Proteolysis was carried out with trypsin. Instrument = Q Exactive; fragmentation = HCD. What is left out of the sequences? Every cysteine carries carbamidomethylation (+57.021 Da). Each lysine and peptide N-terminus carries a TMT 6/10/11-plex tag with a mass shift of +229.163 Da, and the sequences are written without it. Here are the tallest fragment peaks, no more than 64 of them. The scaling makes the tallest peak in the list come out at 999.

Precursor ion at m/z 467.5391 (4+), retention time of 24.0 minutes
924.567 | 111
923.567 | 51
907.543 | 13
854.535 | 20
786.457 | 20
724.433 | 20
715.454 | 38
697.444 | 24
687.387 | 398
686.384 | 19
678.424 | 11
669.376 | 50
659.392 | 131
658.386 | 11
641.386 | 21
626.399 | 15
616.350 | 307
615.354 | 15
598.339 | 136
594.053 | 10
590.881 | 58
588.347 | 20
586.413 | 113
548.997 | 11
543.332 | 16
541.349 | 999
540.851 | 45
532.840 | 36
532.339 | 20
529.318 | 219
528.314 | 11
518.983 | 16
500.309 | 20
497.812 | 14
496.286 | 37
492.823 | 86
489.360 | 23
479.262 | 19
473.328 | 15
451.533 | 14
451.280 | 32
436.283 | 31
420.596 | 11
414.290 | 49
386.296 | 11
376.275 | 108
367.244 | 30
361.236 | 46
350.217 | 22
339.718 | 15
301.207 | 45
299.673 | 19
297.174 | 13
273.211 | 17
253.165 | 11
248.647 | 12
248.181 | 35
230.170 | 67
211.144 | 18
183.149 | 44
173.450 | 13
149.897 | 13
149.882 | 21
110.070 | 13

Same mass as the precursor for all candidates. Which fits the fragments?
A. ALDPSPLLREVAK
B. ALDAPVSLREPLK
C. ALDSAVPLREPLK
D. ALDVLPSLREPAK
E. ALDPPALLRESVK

C, that is, ALDSAVPLREPLK. Matched b and y ions per candidate: 4 for A, 9 for B, 16 for C, 4 for D and 5 for E.

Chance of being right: 99%
Assigned peaks:
183.149,int. PL-28
211.144,int. PL
230.170,tag ion
273.211,a1
301.207,b1
361.236,y7(3+)
367.244,int. PLR
376.275,y1
386.296,a2
414.290,b2
436.283,y5(2+)
489.360,y2
492.823,y6(2+)
496.286,int. PLRE
529.318,b3
532.339,y7-18(2+)
532.840,y7-17(2+)
541.349,y7(2+)
586.413,y3
590.881,y8(2+)
598.339,b4-18
616.350,b4
626.399,y9(2+)
659.392,a5
669.376,b5-18
687.387,b5
697.444,y4-18
715.454,y4
786.457,b6
854.535,y5-17